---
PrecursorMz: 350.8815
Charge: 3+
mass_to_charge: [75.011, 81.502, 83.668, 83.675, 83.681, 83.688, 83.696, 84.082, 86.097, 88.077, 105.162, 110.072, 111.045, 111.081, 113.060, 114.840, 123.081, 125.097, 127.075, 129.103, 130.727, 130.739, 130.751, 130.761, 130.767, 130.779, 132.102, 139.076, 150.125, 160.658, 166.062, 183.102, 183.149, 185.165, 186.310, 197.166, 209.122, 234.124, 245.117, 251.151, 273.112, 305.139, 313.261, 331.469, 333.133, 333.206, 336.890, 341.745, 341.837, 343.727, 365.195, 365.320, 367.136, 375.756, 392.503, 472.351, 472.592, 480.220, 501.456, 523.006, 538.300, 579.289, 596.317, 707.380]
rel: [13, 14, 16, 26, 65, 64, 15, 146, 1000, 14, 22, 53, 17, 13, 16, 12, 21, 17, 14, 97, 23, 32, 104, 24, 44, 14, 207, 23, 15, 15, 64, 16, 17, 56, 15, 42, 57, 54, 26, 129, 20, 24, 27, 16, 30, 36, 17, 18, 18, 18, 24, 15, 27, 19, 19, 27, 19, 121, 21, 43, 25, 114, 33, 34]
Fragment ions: y1 +L at 132.102, y4 +KVL at 472.351, y6++ +DV at 343.727, b2 +IH at 251.151, b3 +N at 365.195, b3++ at 183.102, b4 +D at 480.220, b5 +V at 579.289, b6 +K at 707.380, internal HND at 367.136, immonium K-NH3 at 84.082, immonium L/I at 86.097, immonium H at 110.072
Likeliest peptide: IHNDVKVLL
Certainty: very strong, 99%
Next best: -
Molecular formula: C48H83N13O13; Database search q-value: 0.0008; Measured neutral mass: 1049.623 Da; Order not shown by the fragments: I1-H2, V7-L8

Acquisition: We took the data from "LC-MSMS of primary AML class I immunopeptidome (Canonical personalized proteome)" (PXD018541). organism=Homo sapiens. Sample details: material: leukemic blasts; clinical group: acute myeloid leukemia; extract: MHC class I peptides. Digestion protocol: none (no protease). What were the spectra measured on? Q Exactive HF.